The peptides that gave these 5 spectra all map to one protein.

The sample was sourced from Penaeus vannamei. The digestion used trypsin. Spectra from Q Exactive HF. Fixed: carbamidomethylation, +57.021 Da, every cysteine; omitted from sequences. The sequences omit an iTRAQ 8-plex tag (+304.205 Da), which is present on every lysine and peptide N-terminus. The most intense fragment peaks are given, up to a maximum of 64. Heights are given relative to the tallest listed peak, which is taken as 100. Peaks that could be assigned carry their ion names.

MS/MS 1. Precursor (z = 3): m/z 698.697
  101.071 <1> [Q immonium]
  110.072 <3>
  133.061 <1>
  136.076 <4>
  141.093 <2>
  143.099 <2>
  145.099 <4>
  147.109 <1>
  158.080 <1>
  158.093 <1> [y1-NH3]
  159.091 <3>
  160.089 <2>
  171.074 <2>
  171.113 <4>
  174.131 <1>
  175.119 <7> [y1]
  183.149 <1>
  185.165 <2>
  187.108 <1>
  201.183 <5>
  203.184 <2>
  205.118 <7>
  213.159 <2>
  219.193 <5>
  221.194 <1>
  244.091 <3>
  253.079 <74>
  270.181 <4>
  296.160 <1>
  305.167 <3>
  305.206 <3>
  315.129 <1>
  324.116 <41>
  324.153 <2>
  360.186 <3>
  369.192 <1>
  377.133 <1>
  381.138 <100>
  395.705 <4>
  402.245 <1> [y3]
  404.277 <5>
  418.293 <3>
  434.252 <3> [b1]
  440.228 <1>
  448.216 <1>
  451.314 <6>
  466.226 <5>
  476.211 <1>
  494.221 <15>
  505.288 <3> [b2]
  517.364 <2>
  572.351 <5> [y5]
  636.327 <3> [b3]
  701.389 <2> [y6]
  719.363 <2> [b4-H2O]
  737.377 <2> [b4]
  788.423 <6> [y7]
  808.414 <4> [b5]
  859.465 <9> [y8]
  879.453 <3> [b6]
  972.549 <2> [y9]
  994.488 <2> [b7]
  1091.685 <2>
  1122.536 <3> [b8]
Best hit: EAMTAADQLASEGINLR 99%

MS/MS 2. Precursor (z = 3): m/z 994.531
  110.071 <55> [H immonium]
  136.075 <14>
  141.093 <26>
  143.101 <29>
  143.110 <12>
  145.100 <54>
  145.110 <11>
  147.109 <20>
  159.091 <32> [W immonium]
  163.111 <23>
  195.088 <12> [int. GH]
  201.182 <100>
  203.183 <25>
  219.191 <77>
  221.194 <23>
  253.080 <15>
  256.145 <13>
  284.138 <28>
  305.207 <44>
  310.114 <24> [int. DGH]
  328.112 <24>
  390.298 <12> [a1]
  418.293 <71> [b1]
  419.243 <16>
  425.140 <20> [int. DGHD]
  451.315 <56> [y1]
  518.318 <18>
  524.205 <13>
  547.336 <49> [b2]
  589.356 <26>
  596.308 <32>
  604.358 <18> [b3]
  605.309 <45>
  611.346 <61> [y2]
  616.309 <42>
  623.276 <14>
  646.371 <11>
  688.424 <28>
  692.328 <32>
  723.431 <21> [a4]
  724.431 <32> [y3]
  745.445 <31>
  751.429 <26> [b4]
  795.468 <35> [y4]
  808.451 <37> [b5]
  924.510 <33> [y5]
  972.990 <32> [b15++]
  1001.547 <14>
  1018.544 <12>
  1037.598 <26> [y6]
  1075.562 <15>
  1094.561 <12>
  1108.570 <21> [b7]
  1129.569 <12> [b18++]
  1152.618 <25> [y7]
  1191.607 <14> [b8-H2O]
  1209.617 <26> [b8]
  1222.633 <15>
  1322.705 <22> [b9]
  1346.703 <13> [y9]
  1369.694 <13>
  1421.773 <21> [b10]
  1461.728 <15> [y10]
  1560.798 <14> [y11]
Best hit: LEGFGWNTLVVDGHDIEAICK 99%

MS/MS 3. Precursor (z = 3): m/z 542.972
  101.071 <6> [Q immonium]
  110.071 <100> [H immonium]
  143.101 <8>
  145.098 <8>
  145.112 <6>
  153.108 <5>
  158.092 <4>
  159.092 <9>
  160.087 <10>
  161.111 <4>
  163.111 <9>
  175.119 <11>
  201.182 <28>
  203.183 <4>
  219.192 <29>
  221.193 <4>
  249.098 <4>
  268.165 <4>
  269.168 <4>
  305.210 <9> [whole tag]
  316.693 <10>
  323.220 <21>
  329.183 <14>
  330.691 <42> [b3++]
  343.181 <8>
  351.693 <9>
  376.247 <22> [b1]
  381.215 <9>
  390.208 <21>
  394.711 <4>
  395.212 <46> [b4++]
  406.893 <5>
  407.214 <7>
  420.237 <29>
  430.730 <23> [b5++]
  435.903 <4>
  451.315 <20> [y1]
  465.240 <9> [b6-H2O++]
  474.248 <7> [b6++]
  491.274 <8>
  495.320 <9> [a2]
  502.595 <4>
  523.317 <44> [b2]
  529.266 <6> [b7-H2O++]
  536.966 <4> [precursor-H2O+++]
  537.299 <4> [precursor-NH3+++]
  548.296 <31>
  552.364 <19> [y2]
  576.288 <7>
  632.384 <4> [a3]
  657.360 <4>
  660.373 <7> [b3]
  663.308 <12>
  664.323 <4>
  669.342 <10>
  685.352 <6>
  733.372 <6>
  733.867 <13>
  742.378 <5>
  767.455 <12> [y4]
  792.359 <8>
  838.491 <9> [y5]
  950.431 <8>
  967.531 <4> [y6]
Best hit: AFHEASQTK 99%

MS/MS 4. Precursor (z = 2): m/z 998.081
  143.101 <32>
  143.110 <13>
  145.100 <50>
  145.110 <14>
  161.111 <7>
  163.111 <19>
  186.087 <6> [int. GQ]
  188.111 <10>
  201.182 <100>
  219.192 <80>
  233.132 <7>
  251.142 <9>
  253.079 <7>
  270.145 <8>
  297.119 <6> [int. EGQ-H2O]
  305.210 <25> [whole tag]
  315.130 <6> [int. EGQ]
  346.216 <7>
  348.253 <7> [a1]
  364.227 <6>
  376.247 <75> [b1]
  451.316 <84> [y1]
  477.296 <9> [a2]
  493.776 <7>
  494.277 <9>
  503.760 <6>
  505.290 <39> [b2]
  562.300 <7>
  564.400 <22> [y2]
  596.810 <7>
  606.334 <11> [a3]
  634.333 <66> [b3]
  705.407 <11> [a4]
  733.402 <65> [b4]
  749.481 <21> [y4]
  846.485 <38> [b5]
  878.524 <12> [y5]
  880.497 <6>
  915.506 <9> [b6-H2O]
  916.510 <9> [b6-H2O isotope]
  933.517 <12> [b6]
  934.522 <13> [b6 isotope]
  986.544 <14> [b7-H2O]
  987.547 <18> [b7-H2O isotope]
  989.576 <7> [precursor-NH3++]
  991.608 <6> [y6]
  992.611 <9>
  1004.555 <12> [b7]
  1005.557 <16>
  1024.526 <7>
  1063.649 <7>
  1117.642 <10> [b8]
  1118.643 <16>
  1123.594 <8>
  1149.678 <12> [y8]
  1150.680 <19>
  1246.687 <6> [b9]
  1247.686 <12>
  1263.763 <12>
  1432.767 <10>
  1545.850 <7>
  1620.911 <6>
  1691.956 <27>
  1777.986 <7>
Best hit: AEEVISAIEGQIK 99%

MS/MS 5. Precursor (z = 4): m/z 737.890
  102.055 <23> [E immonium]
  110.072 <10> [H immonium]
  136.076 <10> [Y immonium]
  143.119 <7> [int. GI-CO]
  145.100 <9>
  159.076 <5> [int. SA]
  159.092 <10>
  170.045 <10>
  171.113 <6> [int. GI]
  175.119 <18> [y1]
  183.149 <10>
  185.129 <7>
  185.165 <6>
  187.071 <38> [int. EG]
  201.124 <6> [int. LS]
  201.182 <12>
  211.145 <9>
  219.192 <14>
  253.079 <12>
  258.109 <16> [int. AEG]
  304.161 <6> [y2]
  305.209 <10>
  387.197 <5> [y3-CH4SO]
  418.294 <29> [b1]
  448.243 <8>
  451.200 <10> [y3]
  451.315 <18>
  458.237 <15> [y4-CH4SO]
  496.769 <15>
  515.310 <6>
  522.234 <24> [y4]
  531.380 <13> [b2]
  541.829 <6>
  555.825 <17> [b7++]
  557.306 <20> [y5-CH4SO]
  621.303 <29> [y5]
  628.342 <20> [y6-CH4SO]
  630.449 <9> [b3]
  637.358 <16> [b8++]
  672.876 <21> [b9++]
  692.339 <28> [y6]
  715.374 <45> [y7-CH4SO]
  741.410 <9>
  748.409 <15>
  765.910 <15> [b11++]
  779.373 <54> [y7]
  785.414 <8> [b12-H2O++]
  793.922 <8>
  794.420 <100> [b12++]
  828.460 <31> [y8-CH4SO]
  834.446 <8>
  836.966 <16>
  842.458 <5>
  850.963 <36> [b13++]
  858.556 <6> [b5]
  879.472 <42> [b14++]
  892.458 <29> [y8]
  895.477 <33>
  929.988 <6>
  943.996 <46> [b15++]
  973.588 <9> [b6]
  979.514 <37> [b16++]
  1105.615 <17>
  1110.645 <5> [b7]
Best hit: IIVVEDHYAEGGIGEAVLSAVAM[Oxidation]ER 99%

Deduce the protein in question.
transketolase (C7M84_021151, A0A423SA92).

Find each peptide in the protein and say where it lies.
LEGFGWNTLVVDGHDIEAICK (206-226), AFHEASQTK (227-235), AEEVISAIEGQIK (269-281), EAMTAADQLASEGINLR (519-535), IIVVEDHYAEGGIGEAVLSAVAMER (561-585).

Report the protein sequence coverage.
Coverage = 85/627 residues = 14%.